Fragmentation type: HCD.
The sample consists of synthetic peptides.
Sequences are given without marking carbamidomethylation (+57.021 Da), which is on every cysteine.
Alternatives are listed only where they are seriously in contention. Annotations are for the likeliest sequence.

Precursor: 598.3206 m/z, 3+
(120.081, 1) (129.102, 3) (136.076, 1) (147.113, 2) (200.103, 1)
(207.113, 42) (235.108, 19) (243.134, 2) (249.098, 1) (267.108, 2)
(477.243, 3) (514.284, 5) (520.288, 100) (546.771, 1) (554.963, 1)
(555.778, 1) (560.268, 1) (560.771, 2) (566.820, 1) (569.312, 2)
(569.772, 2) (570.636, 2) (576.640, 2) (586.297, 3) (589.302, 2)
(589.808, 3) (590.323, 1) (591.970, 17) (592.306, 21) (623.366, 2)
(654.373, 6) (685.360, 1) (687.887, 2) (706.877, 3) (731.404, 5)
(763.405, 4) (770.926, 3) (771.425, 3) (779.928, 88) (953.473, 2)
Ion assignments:
520.288,y13^3
779.928,y13^2
207.113,a2
235.108,b2
731.404,y12^2
771.425,y13-NH3^2
129.102,y1-H2O
770.926,y13-H2O^2
569.312,y14^3
243.134,internal EL
687.887,y11^2
147.113,y1
623.366,y10^2
566.820,y9^2
120.081,immonium F
Putative peptide: SFPSELHLVHWNAKK
Conf.: probable, 90%
Backbone bonds with an ion: 7 of 14